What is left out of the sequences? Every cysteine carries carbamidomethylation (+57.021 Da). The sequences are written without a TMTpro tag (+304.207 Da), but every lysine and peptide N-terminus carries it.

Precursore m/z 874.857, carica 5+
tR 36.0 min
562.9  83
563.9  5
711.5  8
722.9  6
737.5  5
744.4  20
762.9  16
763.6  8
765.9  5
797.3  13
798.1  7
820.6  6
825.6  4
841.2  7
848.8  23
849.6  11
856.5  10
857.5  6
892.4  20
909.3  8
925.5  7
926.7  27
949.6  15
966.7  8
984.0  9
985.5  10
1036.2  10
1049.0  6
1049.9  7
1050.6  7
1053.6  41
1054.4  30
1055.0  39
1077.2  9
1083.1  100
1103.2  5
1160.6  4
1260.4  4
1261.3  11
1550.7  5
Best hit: QGSKDPAEGDGAQPEETPRDGDKPEETQGK
Conf.: strong
Alternatives: n/a
Modifications: only the fixed ones; Calculated mass: 4369.2416 Da; Intensity explained: 55%; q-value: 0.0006; Protein: Neutral alpha-glucosidase AB (GANAB, Q14697); Observed mass: 4369.249 Da; Residues the ladder does not order: Q1-D5, A7-E8, G9-D10, G11-Q13, P14-E15, T17-D20, K23-E26, T27-K30
Explained peaks:
* 1083.1 = y25+++
* 562.9 = b5++
* 926.7 = y20+++
* 892.4 = b20+++
* 762.9 = y8++
* 949.6 = b22+++
* 797.3 = b10++
* 1261.3 = y17++
* 984.0 = y22+++
* 711.5 = b8++
* 1050.6 = y24+++
* 841.2 = y17+++
* 925.5 = b13++
* 820.6 = y9++
* 737.5 = y4
* 1103.2 = b16++
* 765.9 = y15+++

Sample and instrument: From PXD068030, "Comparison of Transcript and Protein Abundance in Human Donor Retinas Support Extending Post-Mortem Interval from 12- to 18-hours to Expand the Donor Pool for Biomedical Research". The sample is from Homo sapiens. Conditions of this sample: material: retina (macular punch inferior to fovea); mixed in multiplex: post-mortem interval 12 h and 18 h, 7 donors; fraction: high pH fraction 21% acetonitrile. Proteins were proteolysed with trypsin. Setup: Orbitrap Eclipse, CID. Low-resolution MS/MS; allow 0.5 m/z on fragment masses.